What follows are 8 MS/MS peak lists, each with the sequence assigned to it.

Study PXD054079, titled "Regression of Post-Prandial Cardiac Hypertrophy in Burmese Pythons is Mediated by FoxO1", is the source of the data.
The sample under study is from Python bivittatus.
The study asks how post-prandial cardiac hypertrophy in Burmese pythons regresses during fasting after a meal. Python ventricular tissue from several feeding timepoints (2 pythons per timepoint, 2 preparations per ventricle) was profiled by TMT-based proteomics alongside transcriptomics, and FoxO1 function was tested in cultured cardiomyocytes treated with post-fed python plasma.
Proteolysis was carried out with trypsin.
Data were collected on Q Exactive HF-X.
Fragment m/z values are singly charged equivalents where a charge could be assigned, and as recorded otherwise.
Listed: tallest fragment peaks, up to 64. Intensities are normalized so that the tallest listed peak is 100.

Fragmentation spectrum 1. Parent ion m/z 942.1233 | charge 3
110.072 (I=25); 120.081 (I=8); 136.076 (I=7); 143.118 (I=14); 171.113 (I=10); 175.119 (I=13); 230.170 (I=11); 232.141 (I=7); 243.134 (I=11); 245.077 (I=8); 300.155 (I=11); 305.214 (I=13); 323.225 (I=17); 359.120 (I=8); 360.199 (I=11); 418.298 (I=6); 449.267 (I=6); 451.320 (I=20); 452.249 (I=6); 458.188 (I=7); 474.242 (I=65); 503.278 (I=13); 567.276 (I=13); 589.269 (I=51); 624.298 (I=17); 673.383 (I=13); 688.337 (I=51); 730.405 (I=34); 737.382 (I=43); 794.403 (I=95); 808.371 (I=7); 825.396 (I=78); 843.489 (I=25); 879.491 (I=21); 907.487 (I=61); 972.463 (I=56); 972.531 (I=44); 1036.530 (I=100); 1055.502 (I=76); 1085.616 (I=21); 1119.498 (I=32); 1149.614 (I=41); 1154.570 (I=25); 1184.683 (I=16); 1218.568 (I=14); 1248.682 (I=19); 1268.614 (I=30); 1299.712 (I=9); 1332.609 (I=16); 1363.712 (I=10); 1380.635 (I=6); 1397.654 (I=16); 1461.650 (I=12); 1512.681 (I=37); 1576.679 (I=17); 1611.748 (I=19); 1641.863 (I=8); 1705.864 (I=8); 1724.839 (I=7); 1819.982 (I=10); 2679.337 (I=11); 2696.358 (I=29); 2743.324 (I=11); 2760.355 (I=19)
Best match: (+304.21)-M(+15.99)DGLGIELVDENVM(+15.99)FHVDNGAGR [0.99]
Formula: C113[13C]7H191N31[15N]2O41S2 | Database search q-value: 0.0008 | Precursor neutral mass: 2823.348 Da
Peaks accounted for: 175.119: y1; 232.141: y2; 360.199: y4; 474.242: y5; 589.269: y6; 688.337: y7; 825.396: y8; 972.463: y9; 1119.498: y10; 1218.568: y11; 1332.609: y12; 1461.650: y13; 1576.679: y14; 452.249: b1; 567.276: b2; 624.298: b3; 737.382: b4; 794.403: b5; 907.487: b6; 1036.530: b7; 1149.614: b8; 1248.682: b9; 1363.712: b10; 1705.864: b13; 808.371: y8-NH3; 1055.502: y10-CH4SO; 1154.570: y11-CH4SO; 1268.614: y12-CH4SO; 1397.654: y13-CH4SO; 1512.681: y14-CH4SO; 1611.748: y15-CH4SO; 1724.839: y16-CH4SO; 503.278: b2-CH4SO; 673.383: b4-CH4SO; 730.405: b5-CH4SO; 843.489: b6-CH4SO; 972.531: b7-CH4SO; 1085.616: b8-CH4SO; 1184.683: b9-CH4SO; 1299.712: b10-CH4SO; 1641.863: b13-CH4SO; 879.491: a6; 143.118: internal GL-CO; 171.113: internal GL; 243.134: internal IE; 245.077: internal DE; 300.155: internal GIE; 359.120: internal DEN; 458.188: internal VDEN; 110.072: imm(H); 120.081: imm(F); 305.214: intact tag

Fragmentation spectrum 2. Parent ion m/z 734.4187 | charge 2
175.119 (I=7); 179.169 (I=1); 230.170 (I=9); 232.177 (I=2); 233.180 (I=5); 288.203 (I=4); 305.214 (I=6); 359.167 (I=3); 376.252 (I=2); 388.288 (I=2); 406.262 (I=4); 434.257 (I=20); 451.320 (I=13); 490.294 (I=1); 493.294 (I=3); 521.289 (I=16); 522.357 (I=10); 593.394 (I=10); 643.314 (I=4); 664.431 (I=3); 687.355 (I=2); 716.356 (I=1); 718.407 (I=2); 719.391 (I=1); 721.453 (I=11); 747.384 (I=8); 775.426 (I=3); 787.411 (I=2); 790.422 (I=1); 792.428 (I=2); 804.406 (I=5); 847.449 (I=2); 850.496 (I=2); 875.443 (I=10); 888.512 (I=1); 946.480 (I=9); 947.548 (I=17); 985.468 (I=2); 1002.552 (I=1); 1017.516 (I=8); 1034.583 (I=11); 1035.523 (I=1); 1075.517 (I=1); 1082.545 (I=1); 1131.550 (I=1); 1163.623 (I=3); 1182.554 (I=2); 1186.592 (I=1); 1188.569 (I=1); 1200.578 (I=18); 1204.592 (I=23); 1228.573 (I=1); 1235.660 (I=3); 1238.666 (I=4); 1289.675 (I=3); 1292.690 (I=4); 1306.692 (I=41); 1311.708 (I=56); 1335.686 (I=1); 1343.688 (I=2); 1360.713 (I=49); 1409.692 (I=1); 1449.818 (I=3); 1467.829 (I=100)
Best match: (+304.21)-ESPEGAAAK(+304.21) [0.99]
Formula: C51[13C]14H108N12[15N]4O21 | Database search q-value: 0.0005 | Precursor neutral mass: 1466.823 Da
Peaks accounted for: 451.320: y1; 522.357: y2; 593.394: y3; 664.431: y4; 721.453: y5; 850.496: y6; 947.548: y7; 1034.583: y8; 434.257: b1; 521.289: b2; 747.384: b4; 804.406: b5; 875.443: b6; 946.480: b7; 1017.516: b8; 406.262: a1; 493.294: a2; 719.391: a4; 847.449: a6; 1467.829: parent; 305.214: intact tag

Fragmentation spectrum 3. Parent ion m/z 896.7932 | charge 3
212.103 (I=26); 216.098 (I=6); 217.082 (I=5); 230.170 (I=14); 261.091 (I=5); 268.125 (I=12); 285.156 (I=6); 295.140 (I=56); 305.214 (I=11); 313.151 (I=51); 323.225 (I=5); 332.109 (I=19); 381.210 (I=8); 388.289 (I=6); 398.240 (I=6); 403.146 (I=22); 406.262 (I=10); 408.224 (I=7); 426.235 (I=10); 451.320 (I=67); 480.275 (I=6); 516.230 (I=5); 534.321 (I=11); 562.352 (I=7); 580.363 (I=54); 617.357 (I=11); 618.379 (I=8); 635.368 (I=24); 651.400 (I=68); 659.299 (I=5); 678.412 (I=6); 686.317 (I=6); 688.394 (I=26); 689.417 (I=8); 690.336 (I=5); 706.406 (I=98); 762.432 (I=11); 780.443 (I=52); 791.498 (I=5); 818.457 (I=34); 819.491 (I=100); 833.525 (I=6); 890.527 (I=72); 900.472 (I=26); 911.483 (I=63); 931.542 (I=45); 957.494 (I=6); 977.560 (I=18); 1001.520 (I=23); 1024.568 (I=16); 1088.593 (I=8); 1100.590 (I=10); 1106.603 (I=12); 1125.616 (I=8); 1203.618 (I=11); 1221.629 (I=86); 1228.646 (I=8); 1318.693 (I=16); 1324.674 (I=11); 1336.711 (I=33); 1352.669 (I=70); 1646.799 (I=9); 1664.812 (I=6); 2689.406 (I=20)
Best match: (+304.21)-TQTAIASEDMPNTLMEAEK(+304.21) [0.99]
Formula: C101[13C]14H192N24[15N]4O40S2 | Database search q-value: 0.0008 | Precursor neutral mass: 2687.358 Da
Peaks accounted for: 451.320: y1; 580.363: y2; 651.400: y3; 780.443: y4; 911.483: y5; 1024.568: y6; 1125.616: y7; 1336.711: y9; 406.262: b1; 534.321: b2; 635.368: b3; 706.406: b4; 819.491: b5; 890.527: b6; 977.560: b7; 1106.603: b8; 1221.629: b9; 1352.669: b10; 1664.812: b13; 562.352: y2-H2O; 762.432: y4-H2O; 1318.693: y9-H2O; 617.357: b3-H2O; 688.394: b4-H2O; 1088.593: b8-H2O; 1203.618: b9-H2O; 1646.799: b13-H2O; 678.412: a4; 791.498: a5; 1324.674: a10; 212.103: internal PN; 216.098: internal NT; 217.082: internal SE; 261.091: internal ME; 295.140: internal PNT-H2O; 313.151: internal PNT; 332.109: internal SED; 403.146: internal ASED; 426.235: internal PNTL; 686.317: internal PNTLME; 305.214: intact tag

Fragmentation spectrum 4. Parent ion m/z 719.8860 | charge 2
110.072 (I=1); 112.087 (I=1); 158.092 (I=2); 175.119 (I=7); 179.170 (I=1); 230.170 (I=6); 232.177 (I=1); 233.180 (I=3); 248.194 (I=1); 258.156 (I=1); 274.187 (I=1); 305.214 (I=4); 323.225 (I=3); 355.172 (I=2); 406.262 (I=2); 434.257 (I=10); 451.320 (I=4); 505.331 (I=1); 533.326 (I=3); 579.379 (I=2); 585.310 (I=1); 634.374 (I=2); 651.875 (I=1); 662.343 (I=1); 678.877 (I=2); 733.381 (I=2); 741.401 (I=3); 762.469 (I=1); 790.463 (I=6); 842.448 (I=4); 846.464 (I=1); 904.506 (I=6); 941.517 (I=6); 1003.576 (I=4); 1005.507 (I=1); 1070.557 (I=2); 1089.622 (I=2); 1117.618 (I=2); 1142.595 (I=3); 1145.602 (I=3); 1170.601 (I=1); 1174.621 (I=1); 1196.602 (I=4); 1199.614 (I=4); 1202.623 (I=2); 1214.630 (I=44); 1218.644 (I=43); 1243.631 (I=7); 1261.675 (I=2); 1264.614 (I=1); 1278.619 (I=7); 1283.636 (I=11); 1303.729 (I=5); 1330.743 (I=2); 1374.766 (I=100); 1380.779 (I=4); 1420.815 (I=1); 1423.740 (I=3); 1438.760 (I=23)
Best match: (+304.21)-EVTGVNVNM(+15.99)R [0.90]
Formula: C53[13C]7H104N16[15N]2O20S | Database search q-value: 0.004 | Precursor neutral mass: 1437.757 Da
Peaks accounted for: 175.119: y1; 1005.507: y9; 434.257: b1; 533.326: b2; 634.374: b3; 790.463: b5; 904.506: b6; 1003.576: b7; 1117.618: b8; 158.092: y1-NH3; 258.156: y2-CH4SO; 585.310: y5-CH4SO; 741.401: y7-CH4SO; 842.448: y8-CH4SO; 941.517: y9-CH4SO; 406.262: a1; 505.331: a2; 762.469: a5; 1089.622: a8; 1438.760: parent; 112.087: imm(R-NH3); 305.214: intact tag

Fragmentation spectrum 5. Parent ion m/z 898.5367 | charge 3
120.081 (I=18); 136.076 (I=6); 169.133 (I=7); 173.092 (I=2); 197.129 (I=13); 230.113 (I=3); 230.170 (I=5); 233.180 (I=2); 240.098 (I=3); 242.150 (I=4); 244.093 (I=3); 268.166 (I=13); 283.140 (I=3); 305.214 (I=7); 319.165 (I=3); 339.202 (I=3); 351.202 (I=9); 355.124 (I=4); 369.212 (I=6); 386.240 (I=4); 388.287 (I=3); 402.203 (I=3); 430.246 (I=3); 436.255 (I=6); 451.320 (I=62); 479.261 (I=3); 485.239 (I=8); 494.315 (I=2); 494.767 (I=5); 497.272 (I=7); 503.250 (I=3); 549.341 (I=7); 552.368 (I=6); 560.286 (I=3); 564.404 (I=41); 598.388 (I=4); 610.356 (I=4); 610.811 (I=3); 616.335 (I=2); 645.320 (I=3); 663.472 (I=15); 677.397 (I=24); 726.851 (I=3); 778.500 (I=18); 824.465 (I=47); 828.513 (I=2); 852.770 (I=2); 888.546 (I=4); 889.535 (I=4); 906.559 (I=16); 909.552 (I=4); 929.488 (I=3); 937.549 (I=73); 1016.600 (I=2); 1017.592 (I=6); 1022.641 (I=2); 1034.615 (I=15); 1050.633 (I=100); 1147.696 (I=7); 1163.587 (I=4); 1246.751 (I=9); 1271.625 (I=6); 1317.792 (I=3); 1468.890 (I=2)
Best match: (+304.21)-MLQFLLPVATQIQQDVIK(+304.21) [0.99]
Formula: C112[13C]14H211N25[15N]4O32S | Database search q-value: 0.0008 | Precursor neutral mass: 2692.588 Da
Peaks accounted for: 451.320: y1; 564.404: y2; 663.472: y3; 778.500: y4; 906.559: y5; 1034.615: y6; 436.255: b1; 549.341: b2; 677.397: b3; 824.465: b4; 937.549: b5; 1050.633: b6; 1147.696: b7; 1246.751: b8; 1317.792: b9; 888.546: y5-H2O; 889.535: y5-NH3; 1016.600: y6-H2O; 1017.592: y6-NH3; 909.552: a5; 1022.641: a6; 169.133: internal PV-CO; 173.092: internal AT; 197.129: internal PV; 230.113: internal TQ; 242.150: internal LQ; 244.093: internal QD; 268.166: internal PVA; 369.212: internal PVAT; 485.239: internal IQQD; 497.272: internal PVATQ; 610.356: internal PVATQI; 120.081: imm(F); 305.214: intact tag

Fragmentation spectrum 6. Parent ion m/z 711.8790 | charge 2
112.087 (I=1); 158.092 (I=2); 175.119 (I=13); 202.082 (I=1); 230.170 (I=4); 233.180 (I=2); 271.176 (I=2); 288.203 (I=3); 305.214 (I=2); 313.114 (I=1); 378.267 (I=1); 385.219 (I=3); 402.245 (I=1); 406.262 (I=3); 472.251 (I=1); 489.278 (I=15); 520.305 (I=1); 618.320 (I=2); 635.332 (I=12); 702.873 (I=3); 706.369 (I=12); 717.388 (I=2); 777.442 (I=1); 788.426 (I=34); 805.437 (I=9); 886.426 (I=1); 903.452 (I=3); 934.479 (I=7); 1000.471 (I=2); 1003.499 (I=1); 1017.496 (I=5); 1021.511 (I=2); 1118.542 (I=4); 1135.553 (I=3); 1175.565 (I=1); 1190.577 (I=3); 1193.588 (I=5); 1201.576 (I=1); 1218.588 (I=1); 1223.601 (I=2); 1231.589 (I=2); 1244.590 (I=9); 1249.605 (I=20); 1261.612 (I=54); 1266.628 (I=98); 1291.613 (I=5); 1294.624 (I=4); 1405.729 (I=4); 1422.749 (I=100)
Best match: (+304.21)-TNDAVESNLR [0.99]
Formula: C52[13C]7H100N16[15N]2O22 | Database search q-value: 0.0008 | Precursor neutral mass: 1421.743 Da
Peaks accounted for: 175.119: y1; 288.203: y2; 402.245: y3; 489.278: y4; 618.320: y5; 717.388: y6; 788.426: y7; 903.452: y8; 1017.496: y9; 406.262: b1; 520.305: b2; 635.332: b3; 706.369: b4; 805.437: b5; 934.479: b6; 1021.511: b7; 1135.553: b8; 158.092: y1-NH3; 271.176: y2-NH3; 385.219: y3-NH3; 472.251: y4-NH3; 886.426: y8-NH3; 1000.471: y9-NH3; 1003.499: b7-H2O; 378.267: a1; 777.442: a5; 702.873: parent-H2O++; 1422.749: parent; 112.087: imm(R-NH3); 305.214: intact tag

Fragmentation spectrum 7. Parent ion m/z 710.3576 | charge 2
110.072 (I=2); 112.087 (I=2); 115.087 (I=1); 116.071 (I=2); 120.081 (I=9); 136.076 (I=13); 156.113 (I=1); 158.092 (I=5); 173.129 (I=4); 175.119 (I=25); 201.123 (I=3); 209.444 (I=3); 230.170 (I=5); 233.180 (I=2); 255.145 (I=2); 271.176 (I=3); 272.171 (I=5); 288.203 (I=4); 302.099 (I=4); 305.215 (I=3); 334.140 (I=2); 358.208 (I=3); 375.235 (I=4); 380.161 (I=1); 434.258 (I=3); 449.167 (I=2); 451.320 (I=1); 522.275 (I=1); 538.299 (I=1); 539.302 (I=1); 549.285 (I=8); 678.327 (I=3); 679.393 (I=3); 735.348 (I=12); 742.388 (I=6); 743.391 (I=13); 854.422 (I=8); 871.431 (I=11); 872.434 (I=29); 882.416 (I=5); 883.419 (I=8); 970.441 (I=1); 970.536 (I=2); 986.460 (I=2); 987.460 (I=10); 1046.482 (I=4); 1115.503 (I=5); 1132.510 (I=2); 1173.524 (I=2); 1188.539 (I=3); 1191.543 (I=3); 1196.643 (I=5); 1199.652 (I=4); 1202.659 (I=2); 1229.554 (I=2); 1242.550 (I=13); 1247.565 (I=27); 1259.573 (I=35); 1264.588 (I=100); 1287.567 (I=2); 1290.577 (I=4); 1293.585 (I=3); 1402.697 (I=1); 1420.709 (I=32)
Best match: (+304.21)-EDEGFYSIR [0.99]
Formula: C57[13C]7H95N13[15N]2O21 | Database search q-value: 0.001 | Precursor neutral mass: 1418.701 Da
Peaks accounted for: 175.119: y1; 288.203: y2; 375.235: y3; 538.299: y4; 742.388: y6; 871.431: y7; 986.460: y8; 434.258: b1; 549.285: b2; 678.327: b3; 735.348: b4; 882.416: b5; 1132.510: b7; 158.092: y1-NH3; 271.176: y2-NH3; 358.208: y3-NH3; 854.422: a5; 302.099: internal DEG; 334.140: internal EGF; 449.167: internal DEGF; 112.087: imm(R-NH3); 120.081: imm(F); 136.076: imm(Y); 305.215: intact tag

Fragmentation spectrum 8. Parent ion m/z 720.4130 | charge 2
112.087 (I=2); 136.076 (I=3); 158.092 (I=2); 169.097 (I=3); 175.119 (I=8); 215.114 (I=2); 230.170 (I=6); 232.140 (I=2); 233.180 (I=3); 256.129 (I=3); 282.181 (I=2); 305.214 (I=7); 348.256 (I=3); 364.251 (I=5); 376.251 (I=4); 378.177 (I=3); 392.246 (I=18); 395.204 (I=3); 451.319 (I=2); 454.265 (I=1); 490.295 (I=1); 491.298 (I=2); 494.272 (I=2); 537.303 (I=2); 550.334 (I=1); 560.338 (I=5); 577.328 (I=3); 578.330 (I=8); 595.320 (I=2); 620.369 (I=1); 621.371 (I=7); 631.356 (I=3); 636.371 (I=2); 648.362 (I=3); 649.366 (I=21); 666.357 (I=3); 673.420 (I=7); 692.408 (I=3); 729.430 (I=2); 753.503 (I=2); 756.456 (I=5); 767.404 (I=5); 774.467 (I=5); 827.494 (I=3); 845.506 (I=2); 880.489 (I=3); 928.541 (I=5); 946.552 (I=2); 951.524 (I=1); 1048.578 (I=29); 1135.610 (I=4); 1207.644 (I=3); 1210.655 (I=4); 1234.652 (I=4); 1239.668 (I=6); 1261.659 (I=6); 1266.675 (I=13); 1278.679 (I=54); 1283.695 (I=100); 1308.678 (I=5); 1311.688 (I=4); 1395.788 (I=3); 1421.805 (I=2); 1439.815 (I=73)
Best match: (+304.21)-SPAITATVYGR [0.99]
Formula: C58[13C]7H107N15[15N]2O19 | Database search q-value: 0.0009 | Precursor neutral mass: 1438.811 Da
Peaks accounted for: 175.119: y1; 232.140: y2; 395.204: y3; 494.272: y4; 595.320: y5; 666.357: y6; 767.404: y7; 880.489: y8; 951.524: y9; 1048.578: y10; 392.246: b1; 560.338: b3; 673.420: b4; 774.467: b5; 845.506: b6; 946.552: b7; 158.092: y1-NH3; 215.114: y2-NH3; 378.177: y3-NH3; 756.456: b5-H2O; 827.494: b6-H2O; 928.541: b7-H2O; 364.251: a1; 1439.815: parent; 282.181: internal PAI; 454.265: internal PAITA; 112.087: imm(R-NH3); 136.076: imm(Y); 305.214: intact tag